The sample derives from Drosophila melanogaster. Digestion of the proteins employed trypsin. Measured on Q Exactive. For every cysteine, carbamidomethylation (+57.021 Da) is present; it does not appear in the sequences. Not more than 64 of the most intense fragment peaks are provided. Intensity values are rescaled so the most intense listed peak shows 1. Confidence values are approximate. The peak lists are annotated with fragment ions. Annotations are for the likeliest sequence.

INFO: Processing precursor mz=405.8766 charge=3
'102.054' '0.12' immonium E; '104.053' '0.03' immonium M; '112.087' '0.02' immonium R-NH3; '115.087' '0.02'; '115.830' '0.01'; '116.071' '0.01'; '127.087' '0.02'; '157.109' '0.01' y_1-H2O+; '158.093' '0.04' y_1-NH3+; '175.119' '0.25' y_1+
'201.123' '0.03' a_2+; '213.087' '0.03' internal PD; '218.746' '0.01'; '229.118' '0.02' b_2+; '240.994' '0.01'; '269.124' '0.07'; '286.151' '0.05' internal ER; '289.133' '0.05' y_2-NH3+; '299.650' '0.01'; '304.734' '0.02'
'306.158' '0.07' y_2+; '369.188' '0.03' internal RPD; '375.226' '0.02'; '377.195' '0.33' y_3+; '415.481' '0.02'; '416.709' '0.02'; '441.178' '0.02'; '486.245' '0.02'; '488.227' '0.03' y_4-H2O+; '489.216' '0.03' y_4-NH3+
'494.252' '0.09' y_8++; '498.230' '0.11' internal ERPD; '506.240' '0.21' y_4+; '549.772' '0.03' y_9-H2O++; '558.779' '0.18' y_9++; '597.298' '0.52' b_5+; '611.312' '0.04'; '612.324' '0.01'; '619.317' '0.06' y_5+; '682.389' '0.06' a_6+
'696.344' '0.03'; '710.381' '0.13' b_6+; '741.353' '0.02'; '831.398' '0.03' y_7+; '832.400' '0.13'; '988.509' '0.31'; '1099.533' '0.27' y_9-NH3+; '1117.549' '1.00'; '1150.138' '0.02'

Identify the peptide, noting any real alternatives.
1. VERPDLEAMR [confident, 99%]